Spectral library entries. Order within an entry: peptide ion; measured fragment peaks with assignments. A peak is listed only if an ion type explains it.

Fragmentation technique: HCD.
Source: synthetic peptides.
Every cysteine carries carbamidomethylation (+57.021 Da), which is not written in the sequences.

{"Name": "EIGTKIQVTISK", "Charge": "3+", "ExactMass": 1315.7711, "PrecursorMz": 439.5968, "mz_values": [129.1022,147.1127,215.1387,216.1319,224.6413,225.1230,234.1445,242.1492,243.1335,269.1599,287.1705,329.2010,347.2284,376.7183,383.1916,396.5829,400.2552,431.2445,448.2758,458.7941,476.7773,509.3186,511.2855,528.8236,537.8286,547.3442,594.3709,624.3705,658.3759,675.4031,752.4282,788.4868,916.5817], "intensity_values": [9.9,2.5,15.4,1.3,1.3,8.2,9.6,1.1,2.0,1.2,1.7,1.5,5.2,1.8,2.1,1.5,2.4,1.7,15.1,13.8,1.1,4.7,2.0,10.1,100.0,11.5,2.1,6.7,3.2,7.4,5.0,7.6,1.1], "assignment": ["y1-H2O+","y1+","a2+","y2-H2O+","y4++","b2-H2O+","y2+","IQ internal","b2+","GTK-H2O internal","GTK internal","y6-H2O++","y3+","b7-H2O++","b4-H2O+","y11+++","IGTK internal","y4-NH3+","y4+","y8++","b9-H2O++","y9++","b5-H2O+","y10-H2O++","y10++","y5+","y11++","b6-H2O+","y6-NH3+","y6+","b7-H2O+","y7+","y8+"]}
Conf.: firm

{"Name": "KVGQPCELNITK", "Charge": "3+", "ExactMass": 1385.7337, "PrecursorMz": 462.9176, "mz_values": [129.1022,133.0422,147.1123,228.1696,243.1336,248.1595,255.6537,335.6694,387.1329,391.6801,396.2238,400.1905,413.2514,456.9169,475.2881,478.7457,487.7520,510.3031,571.2858,571.7871,588.3714,670.3334,717.4133,799.3712,877.4412], "intensity_values": [31.6,7.0,13.3,6.7,13.5,13.8,5.7,9.4,10.9,5.7,27.4,9.5,42.6,45.6,28.3,16.4,100.0,11.8,6.7,34.2,53.8,5.9,73.8,12.0,11.9], "assignment": ["y1-H2O+","Imm-C(cam)","y1+","b2+","EL internal","y2+","b5++","b6++","PCE internal","b7-NH3++","b4-NH3+","b7++","b4+","precursor-H2O+++","y4+","y8-H2O++","y8++","b5+","y10-H2O++","y10-NH3++","y5+","b6+","y6+","b7+","y7+"]}
Conf.: firm